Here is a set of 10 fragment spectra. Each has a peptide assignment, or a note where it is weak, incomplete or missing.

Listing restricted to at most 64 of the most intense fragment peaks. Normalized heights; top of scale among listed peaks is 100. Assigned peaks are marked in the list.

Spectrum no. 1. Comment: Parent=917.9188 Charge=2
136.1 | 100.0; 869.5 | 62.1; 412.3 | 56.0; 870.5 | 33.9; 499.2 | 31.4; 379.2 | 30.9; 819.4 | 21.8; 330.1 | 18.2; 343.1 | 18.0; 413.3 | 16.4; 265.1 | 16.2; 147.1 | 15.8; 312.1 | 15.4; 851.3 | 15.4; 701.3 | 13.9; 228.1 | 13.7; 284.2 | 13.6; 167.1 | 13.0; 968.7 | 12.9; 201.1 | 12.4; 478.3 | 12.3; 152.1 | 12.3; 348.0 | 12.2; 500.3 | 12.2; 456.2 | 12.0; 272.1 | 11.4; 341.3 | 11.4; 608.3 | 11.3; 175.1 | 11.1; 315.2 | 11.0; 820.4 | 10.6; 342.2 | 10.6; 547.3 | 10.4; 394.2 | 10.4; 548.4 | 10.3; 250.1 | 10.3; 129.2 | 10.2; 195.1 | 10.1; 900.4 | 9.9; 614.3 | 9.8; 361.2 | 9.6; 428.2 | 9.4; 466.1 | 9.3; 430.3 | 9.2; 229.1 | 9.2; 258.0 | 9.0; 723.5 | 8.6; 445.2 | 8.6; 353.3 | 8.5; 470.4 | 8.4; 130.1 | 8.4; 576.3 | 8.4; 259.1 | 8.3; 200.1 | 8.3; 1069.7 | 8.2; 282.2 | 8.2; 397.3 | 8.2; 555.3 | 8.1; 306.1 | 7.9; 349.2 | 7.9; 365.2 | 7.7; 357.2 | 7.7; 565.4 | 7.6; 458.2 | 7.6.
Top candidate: unassigned
Precursor neutral mass: 1833.823 Da

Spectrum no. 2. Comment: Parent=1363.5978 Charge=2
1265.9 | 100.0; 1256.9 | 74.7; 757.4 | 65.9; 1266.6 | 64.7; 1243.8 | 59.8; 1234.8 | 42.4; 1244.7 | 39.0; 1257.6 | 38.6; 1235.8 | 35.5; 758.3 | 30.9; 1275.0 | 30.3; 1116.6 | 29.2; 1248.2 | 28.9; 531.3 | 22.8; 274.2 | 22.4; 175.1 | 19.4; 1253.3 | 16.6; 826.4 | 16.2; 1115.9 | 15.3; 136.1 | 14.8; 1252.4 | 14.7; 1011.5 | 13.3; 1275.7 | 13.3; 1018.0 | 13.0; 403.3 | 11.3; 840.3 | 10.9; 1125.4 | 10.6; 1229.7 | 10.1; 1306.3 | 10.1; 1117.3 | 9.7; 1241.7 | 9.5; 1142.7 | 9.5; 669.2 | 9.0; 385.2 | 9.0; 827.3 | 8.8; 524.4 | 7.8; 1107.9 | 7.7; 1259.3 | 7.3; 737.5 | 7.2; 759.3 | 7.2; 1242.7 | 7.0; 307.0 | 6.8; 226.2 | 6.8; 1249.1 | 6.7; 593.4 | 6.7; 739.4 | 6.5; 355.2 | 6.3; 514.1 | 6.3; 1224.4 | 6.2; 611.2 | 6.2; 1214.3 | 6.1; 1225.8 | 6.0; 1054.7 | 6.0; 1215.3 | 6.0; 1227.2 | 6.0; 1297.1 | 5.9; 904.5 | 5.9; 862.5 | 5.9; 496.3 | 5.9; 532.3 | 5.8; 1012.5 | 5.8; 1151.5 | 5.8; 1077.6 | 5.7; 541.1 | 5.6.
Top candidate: no reliable match
Precursor neutral mass: 2725.181 Da

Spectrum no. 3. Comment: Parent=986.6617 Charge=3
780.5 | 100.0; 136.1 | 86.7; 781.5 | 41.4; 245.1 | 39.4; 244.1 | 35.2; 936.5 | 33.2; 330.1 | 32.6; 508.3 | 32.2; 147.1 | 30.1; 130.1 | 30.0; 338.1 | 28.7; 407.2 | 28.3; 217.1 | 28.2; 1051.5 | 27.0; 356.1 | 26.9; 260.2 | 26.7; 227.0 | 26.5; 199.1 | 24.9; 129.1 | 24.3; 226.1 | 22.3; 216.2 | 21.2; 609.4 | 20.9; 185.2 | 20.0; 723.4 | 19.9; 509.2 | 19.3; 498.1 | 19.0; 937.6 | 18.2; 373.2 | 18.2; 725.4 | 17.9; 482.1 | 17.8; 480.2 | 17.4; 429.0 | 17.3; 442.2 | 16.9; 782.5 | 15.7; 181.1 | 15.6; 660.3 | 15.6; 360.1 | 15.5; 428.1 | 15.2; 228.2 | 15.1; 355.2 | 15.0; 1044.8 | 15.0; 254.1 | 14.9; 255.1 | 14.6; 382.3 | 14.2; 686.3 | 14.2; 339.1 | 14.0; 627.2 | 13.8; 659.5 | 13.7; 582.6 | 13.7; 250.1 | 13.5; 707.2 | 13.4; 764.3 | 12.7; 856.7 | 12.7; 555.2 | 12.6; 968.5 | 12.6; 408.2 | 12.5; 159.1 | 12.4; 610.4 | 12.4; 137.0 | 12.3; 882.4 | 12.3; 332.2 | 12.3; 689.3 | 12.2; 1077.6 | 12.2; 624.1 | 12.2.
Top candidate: no reliable match
Precursor neutral mass: 2956.963 Da

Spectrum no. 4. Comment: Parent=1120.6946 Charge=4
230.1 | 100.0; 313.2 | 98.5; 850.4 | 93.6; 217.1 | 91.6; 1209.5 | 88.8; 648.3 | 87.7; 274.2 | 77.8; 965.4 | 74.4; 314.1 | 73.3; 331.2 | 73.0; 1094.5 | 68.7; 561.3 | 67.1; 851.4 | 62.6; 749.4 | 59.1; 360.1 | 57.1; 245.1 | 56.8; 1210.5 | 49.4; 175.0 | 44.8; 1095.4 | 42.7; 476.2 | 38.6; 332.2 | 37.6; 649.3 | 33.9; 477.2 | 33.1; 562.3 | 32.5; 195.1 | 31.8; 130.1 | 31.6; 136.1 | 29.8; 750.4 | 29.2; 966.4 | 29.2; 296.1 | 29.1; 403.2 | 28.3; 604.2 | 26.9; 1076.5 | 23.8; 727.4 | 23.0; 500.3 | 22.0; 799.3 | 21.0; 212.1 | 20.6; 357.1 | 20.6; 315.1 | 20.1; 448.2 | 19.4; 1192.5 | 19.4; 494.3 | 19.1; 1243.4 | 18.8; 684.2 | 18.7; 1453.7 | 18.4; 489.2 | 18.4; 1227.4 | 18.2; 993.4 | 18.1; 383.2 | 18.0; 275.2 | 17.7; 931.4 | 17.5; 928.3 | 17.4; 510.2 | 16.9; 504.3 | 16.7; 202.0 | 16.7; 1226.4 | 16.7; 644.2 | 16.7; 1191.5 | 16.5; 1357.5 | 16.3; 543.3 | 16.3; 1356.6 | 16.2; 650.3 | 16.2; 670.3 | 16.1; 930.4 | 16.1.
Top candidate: no peptide assigned
Precursor neutral mass: 4478.749 Da

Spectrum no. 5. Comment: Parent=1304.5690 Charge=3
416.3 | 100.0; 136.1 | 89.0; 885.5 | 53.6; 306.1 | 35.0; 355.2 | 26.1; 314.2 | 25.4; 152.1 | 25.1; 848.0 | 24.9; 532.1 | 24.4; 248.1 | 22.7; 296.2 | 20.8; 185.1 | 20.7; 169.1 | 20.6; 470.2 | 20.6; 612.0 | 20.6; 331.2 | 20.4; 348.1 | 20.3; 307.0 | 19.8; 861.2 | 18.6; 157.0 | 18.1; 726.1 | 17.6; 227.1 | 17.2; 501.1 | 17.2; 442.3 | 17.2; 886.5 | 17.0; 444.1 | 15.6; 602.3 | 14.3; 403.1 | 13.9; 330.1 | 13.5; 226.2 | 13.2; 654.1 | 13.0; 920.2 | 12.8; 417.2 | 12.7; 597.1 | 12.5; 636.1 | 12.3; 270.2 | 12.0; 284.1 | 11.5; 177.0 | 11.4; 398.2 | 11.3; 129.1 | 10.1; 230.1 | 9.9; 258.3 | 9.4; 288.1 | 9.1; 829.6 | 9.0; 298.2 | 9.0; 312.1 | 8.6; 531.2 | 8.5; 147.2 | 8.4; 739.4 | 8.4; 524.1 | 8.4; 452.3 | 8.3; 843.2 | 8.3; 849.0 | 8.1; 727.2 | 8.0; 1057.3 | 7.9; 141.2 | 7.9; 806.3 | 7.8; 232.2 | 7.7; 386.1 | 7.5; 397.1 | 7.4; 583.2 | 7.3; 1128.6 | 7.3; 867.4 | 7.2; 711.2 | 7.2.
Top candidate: unassigned
Precursor neutral mass: 3910.685 Da

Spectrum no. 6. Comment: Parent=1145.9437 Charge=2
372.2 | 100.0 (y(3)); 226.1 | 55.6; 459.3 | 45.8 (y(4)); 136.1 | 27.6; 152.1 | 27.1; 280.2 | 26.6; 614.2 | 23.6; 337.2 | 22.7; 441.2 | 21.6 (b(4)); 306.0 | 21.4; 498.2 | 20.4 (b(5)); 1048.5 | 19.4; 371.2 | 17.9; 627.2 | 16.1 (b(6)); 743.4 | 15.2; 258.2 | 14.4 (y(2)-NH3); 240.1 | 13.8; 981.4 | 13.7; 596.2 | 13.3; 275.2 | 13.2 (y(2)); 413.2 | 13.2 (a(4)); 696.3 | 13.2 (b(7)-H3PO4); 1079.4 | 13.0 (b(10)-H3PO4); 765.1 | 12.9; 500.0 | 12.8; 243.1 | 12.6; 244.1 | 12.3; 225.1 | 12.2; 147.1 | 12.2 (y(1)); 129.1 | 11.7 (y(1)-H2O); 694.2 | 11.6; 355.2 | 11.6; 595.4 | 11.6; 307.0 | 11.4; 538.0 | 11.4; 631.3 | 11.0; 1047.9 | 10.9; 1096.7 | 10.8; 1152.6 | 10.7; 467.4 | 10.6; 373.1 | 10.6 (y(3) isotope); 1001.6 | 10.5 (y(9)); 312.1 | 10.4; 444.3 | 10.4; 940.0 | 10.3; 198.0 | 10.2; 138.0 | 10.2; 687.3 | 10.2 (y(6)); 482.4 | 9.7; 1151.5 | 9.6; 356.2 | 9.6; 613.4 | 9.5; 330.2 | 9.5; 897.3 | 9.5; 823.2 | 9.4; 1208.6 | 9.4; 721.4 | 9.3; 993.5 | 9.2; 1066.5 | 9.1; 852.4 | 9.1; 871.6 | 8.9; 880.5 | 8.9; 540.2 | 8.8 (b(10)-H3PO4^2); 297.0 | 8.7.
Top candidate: SESHGES[+79.9663]SS[+79.9663]ELGEQDLSPQK
ID confidence: possible
Other possibilities: SESHGES[+79.9663]S[+79.9663]SELGEQDLSPQK - unlikely; SESHGESS[+79.9663]S[+79.9663]ELGEQDLSPQK - unlikely
The doubt is over which residue is modified.
Precursor neutral mass: 2289.873 Da

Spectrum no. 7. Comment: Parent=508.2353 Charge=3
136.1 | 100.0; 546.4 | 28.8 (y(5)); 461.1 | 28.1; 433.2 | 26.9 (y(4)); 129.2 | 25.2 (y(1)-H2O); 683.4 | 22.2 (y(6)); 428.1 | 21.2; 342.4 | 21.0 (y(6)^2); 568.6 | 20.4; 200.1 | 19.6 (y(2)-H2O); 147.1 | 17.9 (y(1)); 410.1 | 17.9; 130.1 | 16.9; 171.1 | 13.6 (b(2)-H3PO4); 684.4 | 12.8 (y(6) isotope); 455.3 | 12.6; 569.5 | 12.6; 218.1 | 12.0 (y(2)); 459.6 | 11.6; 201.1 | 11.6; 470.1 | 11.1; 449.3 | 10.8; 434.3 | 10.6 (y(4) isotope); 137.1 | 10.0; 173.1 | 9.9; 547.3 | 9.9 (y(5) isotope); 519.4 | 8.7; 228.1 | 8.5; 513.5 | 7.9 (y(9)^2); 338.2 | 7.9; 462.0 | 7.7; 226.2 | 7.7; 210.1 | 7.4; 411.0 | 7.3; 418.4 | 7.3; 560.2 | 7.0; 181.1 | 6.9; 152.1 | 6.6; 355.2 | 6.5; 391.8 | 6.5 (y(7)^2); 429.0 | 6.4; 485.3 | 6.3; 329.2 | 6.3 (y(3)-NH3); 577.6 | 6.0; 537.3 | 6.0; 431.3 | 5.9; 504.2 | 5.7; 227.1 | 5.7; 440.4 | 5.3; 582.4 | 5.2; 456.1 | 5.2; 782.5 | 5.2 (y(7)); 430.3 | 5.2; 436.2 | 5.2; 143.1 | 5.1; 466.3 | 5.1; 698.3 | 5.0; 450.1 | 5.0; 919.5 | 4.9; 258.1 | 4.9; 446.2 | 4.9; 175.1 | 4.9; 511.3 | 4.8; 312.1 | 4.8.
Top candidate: TS[+79.9663]TQENVHLSQAK
ID confidence: possible
Other possibilities: T[+79.9663]STQENVHLSQAK - possible; TST[+79.9663]QENVHLSQAK - unlikely
The doubt is over which residue is modified.
Precursor neutral mass: 1521.684 Da

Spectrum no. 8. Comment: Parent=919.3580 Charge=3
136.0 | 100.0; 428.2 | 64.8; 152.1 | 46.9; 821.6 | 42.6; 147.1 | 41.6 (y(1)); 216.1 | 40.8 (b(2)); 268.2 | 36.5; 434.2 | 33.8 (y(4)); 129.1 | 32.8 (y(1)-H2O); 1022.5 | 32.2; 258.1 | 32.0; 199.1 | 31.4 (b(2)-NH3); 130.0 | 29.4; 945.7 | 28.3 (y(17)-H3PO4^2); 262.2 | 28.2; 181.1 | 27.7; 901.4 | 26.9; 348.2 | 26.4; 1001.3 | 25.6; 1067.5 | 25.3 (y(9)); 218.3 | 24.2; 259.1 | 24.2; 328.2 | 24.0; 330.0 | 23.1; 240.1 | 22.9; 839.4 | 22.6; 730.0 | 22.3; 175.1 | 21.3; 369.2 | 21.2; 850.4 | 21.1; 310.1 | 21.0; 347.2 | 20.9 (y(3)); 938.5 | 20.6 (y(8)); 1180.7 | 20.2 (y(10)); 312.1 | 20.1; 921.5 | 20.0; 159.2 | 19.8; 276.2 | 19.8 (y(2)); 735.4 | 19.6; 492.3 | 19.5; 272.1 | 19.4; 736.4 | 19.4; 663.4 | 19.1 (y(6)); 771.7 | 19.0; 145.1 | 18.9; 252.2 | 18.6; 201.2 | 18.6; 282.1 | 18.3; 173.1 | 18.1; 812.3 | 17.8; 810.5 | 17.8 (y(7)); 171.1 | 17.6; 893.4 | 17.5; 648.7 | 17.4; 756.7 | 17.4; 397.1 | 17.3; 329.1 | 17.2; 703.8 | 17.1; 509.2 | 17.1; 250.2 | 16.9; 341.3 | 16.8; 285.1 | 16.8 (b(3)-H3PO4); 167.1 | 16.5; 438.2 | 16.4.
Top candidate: SQS[+79.9663]EEQSEASS[+79.9663]EHLEQFTQSAEK
ID confidence: unlikely
Other possibilities: SQS[+79.9663]EEQSEAS[+79.9663]SEHLEQFTQSAEK - unlikely; SQS[+79.9663]EEQS[+79.9663]EASSEHLEQFTQSAEK - unlikely; SQSEEQS[+79.9663]EAS[+79.9663]SEHLEQFTQSAEK - unlikely
The doubt is over which residue is modified.
Precursor neutral mass: 2755.052 Da

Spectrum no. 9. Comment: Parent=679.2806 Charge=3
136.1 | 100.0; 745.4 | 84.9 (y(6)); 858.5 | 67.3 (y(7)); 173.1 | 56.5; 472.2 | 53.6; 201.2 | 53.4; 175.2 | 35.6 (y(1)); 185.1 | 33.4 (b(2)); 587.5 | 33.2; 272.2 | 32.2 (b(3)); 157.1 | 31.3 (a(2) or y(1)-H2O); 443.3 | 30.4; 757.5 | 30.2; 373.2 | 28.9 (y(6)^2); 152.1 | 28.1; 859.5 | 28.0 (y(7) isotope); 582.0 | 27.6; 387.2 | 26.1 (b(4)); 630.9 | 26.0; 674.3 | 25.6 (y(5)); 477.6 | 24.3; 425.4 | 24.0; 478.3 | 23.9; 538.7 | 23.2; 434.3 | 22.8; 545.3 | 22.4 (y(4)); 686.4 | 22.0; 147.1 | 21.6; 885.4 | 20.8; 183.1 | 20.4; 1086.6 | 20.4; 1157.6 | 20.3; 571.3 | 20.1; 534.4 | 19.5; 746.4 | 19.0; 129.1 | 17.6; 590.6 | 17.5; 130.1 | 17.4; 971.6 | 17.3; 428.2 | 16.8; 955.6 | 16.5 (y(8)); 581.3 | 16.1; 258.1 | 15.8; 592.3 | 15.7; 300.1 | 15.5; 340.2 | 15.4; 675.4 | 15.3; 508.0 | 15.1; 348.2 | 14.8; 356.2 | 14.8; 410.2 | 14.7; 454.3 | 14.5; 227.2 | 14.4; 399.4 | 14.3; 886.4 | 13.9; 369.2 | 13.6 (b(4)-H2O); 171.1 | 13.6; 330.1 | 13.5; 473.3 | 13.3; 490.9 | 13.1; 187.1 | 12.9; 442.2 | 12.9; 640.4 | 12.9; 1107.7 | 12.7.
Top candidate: SPSDSSTAS[+79.9663]T[+79.9663]PIAEQIER
ID confidence: unlikely
Other possibilities: SPSDSST[+79.9663]AST[+79.9663]PIAEQIER - unlikely; SPSDSST[+79.9663]AS[+79.9663]TPIAEQIER - unlikely; SPSDS[+79.9663]STAST[+79.9663]PIAEQIER - unlikely
The doubt is over which residue is modified.
Precursor neutral mass: 2034.820 Da

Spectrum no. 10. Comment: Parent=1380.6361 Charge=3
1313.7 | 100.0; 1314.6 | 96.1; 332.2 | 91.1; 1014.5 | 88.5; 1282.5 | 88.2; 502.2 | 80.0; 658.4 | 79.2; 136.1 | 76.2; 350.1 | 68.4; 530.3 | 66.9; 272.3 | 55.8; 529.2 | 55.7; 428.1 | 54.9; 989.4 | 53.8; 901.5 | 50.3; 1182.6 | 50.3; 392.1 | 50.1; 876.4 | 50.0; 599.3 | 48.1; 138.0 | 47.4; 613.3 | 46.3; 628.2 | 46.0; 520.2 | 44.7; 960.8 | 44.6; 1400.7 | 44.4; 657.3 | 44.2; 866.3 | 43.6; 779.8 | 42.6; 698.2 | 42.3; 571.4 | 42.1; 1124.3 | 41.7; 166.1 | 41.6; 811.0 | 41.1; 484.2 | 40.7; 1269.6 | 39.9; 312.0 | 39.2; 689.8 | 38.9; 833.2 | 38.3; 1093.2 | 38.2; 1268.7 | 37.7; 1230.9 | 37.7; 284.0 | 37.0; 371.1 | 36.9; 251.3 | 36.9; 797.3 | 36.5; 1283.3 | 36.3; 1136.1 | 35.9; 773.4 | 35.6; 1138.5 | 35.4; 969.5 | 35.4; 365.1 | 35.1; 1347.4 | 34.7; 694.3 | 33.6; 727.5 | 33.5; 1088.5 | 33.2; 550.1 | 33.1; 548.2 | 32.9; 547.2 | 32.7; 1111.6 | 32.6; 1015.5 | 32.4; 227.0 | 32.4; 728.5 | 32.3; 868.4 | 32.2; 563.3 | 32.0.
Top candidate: unknown
Precursor neutral mass: 4138.886 Da

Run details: Sample species: Mus musculus. Acquisition instrument: Orbitrap Fusion Lumos. The fragment scans are low resolution (about ±0.5 m/z).